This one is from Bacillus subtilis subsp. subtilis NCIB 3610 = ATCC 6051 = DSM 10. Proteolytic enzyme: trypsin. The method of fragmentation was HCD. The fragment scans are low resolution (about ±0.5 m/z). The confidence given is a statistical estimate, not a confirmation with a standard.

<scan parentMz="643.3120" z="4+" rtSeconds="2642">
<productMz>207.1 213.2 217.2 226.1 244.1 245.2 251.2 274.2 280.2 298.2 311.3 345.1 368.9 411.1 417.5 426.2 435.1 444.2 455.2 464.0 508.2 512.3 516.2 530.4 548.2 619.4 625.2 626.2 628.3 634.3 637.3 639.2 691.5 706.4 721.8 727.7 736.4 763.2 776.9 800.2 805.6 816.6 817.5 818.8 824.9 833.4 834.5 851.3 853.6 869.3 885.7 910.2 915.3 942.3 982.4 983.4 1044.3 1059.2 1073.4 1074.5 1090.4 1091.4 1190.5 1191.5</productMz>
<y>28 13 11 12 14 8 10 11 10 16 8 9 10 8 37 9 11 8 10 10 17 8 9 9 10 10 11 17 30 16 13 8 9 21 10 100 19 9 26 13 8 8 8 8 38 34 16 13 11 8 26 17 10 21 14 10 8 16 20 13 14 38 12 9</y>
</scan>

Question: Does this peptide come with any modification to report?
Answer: Yes, the peptide carries oxidation on M20.

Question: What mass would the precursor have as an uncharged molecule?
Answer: Result 2569.219 Da; calc: (m/z − 1.00728) × 4.

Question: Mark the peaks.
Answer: y4 508.2 | y5 +E 637.3 | y6 +Y 800.2 | y7 +D 915.3 | y8 +E 1044.3 | y12^3 516.2 | y14^2 +HS 885.7 | y15^2 +L 942.3 | y18^2 +PSI 1090.4 | y18^3 727.7 | y20^3 +SF 805.6 | b3 +VGS 244.1 | b3-H2O or y3^2 226.1 | y15^3 or y10^2 628.3

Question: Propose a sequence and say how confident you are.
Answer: VGSFPSILHSYKPLEDYEGM(ox)ER, 99%

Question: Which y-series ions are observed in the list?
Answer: y4, y5, y6, y7, y8, y12, y14, y15, y18 and y20.